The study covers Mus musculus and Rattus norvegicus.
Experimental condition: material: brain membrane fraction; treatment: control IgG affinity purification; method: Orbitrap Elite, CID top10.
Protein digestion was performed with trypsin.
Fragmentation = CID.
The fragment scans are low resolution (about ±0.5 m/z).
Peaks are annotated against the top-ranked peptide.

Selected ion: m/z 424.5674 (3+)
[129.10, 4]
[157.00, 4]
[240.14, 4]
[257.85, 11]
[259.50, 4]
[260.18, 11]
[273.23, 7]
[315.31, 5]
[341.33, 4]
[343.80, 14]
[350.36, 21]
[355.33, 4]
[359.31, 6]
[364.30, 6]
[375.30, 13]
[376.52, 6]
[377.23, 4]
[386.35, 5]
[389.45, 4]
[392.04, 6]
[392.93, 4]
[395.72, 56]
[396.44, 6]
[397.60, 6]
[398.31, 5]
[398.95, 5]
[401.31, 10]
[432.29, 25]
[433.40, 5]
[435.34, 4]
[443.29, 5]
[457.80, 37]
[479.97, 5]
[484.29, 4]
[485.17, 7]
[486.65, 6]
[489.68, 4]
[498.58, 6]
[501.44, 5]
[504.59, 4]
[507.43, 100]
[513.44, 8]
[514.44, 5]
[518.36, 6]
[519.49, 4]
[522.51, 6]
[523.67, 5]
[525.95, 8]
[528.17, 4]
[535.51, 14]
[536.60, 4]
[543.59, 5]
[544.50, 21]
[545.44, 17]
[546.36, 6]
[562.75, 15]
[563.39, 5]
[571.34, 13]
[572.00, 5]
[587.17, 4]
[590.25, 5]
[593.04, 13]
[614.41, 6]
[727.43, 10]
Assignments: {"y3+ +VEK": 375.30, "y4+ +G": 432.29, "y5+ +L": 545.44, "y10++": 544.50, "y11++ +P": 593.04, "y11+++": 395.72, "b5+": 571.34, "b7+ +GV": 727.43, "b11++": 563.39, "y10-H2O++": 535.51, "y4+ iso1": 433.40, "y5+ iso1": 546.36}
Best hit: SPEKEGVLGVEK
Match probability: 99%
Other possibilities: n/a
Modifications: none | Monoisotopic mass: 1270.6769 Da | Error: +2.7 ppm | Order not shown by the fragments: E3-E5, G6-V7, V10-E11